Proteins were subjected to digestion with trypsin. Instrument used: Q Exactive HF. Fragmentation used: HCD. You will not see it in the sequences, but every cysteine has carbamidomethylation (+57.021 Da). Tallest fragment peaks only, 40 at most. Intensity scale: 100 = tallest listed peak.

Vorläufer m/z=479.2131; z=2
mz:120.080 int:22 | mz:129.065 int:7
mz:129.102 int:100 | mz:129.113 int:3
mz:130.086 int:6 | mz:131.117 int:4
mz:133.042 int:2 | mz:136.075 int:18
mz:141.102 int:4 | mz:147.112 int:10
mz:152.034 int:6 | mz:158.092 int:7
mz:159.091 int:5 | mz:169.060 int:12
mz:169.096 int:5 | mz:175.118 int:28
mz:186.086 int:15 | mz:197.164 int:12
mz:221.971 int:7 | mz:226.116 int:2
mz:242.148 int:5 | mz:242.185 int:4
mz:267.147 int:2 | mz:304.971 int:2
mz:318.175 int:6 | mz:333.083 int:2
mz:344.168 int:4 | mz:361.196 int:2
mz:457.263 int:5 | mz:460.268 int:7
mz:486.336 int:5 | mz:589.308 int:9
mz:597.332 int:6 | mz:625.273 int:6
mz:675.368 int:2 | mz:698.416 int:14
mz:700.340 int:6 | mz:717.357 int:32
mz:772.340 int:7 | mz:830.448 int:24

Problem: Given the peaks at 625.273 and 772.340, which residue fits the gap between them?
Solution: A difference of 147.067 is observed; it matches phenylalanine (F), residue mass 147.068.

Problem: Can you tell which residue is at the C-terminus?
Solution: K, that is, lysine.

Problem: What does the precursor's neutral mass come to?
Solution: 956.412 Da, obtained as 2 × (m/z − 1.00728).

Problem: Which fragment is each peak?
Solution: imm(F) at 120.080; y1-H2O at 129.102; y1-NH3 at 130.086; imm(C(cam)) at 133.042; y1 at 147.112; a2 at 158.092; b2-NH3 at 169.060; b2 at 186.086; y3 at 318.175; y5 at 625.273; y6 at 772.340

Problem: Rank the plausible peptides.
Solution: GQFFCGNK (0.98)

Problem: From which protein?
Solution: Protein FRA10AC1 homolog (Fra10ac1, Q8BP78), residues 171 to 178.

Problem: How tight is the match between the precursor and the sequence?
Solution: We calculate m/z 479.2160, so the error is -6.0 ppm.